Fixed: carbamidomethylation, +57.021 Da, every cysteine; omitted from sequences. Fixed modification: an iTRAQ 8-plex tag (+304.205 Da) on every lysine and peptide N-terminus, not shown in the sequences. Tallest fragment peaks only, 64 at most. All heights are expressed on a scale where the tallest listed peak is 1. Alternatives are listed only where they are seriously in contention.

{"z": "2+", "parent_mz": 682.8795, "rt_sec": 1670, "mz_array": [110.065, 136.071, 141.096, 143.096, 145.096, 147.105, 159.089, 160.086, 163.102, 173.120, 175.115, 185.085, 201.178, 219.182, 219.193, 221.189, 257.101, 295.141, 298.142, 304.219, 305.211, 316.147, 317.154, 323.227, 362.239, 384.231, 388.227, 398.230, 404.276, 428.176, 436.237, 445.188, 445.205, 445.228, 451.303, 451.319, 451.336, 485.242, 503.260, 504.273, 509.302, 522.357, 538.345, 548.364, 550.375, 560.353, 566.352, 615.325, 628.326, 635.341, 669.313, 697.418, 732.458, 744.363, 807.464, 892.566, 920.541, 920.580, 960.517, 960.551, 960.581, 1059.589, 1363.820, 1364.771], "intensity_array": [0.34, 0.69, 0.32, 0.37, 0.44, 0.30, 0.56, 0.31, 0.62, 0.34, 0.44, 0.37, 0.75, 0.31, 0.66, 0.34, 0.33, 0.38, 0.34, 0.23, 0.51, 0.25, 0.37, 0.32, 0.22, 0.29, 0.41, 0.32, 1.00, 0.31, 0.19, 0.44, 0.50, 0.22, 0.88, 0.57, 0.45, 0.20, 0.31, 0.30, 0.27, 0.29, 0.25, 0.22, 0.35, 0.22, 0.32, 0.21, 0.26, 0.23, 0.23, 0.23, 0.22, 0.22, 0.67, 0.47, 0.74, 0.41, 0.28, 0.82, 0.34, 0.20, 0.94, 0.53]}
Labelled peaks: y4 (445.21) | b1 (362.24) | b2 (509.30) | b5 (807.46) | b6 (920.54) | y4-NH3 (428.18) | cleaved tag (305.21)
Possible sequences:
1) GFLQGIPSQN (0.90)
Formula: C54[13C]7H97N16[15N]O18; Precursor error: +3.1 ppm; Source protein: NAD-dependent epimerase/dehydratase domain-containing protein (Ahy_B04g069743, A0A444ZDF2); Protein's organism: Arachis hypogaea; Precursor neutral mass: 1363.744 Da

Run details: Species of origin: Arachis hypogaea. Experimental condition: run type: fraction series; material: shell; extract: high-pH reversed-phase peptide fraction; itraq channels: mixed treatment conditions. The proteins underwent trypsin digestion. Tandem mass spectra were obtained on TripleTOF 5600.